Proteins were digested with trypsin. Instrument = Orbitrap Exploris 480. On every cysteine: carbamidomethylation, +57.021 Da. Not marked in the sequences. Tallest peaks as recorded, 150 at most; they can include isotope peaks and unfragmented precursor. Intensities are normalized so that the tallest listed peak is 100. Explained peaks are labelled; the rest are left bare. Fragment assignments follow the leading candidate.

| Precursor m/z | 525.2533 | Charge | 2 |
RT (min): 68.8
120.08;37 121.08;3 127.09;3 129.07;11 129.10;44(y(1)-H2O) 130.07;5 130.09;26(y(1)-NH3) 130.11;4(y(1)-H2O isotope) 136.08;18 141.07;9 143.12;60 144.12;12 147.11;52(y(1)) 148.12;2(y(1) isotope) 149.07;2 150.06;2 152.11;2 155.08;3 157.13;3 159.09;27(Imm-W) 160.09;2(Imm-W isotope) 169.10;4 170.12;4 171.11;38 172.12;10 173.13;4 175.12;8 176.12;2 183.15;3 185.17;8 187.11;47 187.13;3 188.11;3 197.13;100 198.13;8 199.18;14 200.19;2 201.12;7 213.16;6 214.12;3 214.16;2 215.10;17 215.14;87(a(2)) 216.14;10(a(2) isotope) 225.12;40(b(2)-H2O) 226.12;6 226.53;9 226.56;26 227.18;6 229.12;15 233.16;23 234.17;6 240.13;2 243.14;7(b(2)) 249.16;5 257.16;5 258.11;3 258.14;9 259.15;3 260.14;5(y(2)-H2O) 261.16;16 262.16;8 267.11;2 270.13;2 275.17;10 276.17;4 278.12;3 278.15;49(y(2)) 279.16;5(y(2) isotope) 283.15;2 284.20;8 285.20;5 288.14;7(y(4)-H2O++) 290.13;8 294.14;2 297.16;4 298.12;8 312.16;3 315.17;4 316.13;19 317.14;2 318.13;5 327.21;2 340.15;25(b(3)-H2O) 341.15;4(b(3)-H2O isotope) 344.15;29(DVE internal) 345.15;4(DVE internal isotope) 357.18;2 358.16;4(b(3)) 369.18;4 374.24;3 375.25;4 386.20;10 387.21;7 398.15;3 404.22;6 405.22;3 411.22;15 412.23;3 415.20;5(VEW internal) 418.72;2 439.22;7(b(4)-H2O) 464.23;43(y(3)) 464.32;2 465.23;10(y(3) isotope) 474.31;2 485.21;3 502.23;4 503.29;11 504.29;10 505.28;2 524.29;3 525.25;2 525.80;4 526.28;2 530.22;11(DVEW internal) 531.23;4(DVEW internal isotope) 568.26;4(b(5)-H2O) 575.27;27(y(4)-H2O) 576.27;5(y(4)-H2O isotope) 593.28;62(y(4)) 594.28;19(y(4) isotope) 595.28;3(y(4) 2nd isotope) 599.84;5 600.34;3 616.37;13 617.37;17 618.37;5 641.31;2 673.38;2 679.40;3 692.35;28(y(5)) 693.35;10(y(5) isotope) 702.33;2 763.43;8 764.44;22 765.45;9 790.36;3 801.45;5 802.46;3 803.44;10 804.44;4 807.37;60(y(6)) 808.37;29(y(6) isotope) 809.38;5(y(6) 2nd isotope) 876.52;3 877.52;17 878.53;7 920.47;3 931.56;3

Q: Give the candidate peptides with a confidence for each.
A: ELDVEWMK
Reliability: 99%
Likely co-fragmented peptide: AVLFLVEQK (2+, m/z 523.82): b(2) 171.11; y(2) 275.17; b(3) 284.20; y(3) 404.22; y(4) 503.29; y(5) 616.37; y(7) 876.52